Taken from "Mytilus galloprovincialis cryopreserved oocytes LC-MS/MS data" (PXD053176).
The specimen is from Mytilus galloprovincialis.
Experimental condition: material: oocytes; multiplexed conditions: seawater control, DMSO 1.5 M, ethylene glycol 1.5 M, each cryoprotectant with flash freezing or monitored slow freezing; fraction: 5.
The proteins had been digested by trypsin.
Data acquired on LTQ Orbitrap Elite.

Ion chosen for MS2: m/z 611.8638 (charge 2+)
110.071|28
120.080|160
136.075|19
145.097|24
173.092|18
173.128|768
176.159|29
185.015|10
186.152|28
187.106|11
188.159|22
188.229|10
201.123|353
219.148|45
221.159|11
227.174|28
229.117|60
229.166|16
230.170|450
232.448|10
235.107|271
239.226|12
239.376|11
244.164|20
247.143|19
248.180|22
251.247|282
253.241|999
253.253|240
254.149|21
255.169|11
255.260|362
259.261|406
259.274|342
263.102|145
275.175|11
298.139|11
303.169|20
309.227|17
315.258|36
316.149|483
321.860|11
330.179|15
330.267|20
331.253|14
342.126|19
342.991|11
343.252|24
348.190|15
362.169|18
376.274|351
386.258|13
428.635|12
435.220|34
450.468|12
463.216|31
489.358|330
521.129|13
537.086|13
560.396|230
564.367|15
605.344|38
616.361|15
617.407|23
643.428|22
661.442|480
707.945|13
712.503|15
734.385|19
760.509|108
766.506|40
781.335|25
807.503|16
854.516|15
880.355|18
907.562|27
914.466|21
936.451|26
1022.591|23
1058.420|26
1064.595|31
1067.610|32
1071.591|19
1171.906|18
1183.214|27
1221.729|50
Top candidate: SIDFVTALK(tmt)
Conf.: 99%
Mods: a TMT 6/10/11-plex tag on K9 | Molecular formula: C54[13C]4H96N11[15N]O16 | Calculated monoisotopic mass: 1221.7172 Da | Matched intensity: 54% | Cleavages seen: 7 of 8 | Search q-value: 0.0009 | Taxon: Mytilus galloprovincialis | Order not fixed by the main ion series: S1-I2
Peak labels: imm(F) at 120.080, internal TA-CO at 145.097, internal TA at 173.092, a2 at 173.128, b2 at 201.123, internal FV-CO at 219.148, internal ID at 229.117, tag ion at 230.170, internal DF-CO at 235.107, internal FV at 247.143, internal DF at 263.102, b3-H2O at 298.139, b3 at 316.149, internal FVT-H2O at 330.179, internal FVT at 348.190, internal DFV at 362.169, y1 at 376.274, a4 at 435.220, b4 at 463.216, y2 at 489.358, y3 at 560.396, y4-H2O at 643.428, y4 at 661.442, y5 at 760.509